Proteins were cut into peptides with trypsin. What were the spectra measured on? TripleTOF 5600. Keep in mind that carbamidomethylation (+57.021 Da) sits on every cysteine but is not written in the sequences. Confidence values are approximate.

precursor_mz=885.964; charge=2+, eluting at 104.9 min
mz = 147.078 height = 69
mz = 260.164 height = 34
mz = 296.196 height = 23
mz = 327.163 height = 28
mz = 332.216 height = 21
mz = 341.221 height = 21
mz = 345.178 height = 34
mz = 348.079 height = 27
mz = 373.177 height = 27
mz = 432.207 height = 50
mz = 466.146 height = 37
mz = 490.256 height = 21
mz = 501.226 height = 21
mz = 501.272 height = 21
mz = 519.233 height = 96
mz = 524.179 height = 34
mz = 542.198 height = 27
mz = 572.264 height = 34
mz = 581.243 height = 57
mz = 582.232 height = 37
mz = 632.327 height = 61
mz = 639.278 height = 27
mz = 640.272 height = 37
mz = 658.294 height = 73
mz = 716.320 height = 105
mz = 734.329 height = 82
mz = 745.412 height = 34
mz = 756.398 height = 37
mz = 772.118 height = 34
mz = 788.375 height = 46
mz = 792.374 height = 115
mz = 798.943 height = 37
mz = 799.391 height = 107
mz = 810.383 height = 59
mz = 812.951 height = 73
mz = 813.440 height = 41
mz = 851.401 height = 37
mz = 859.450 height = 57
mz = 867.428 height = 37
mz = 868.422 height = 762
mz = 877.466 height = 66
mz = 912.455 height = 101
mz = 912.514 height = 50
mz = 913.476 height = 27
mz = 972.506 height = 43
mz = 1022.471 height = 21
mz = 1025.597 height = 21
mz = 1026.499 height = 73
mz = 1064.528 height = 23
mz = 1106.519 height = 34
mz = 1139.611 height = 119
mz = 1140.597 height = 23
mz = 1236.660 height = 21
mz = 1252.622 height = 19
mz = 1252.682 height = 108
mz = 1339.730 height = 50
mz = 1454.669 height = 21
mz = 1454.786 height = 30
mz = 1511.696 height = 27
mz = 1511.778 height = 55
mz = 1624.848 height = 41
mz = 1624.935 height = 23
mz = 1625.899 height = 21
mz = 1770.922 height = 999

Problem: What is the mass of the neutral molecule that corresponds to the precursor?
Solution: 1769.913 Da; that is (m/z − 1.00728) times 2.

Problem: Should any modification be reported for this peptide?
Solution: No.

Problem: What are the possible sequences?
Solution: KQEGEQVLNLLSDGLQ - 0.99

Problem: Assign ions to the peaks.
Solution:
y1 147.078
y2 260.164
int. QVL 341.221
y4 432.207
y5-18 501.226
y5 519.233
b5 572.264
y6 632.327
y7 745.412
b14^2 756.398
b7 799.391
y8 859.450
precursor-17^2 877.466
b10 1139.611
b11 1252.682
b12 1339.730
b14 1511.778
b15 1624.848
precursor 1770.922

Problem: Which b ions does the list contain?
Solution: b5, b7, b10, b11, b12, b14 and b15.

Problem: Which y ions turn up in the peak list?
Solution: y1, y2, y4, y5, y6, y7 and y8.

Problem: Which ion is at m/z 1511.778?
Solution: The ion observed at m/z 1511.778 is b14. It represents the first 14 residues (KQEGEQVLNLLSDG), charge 1+.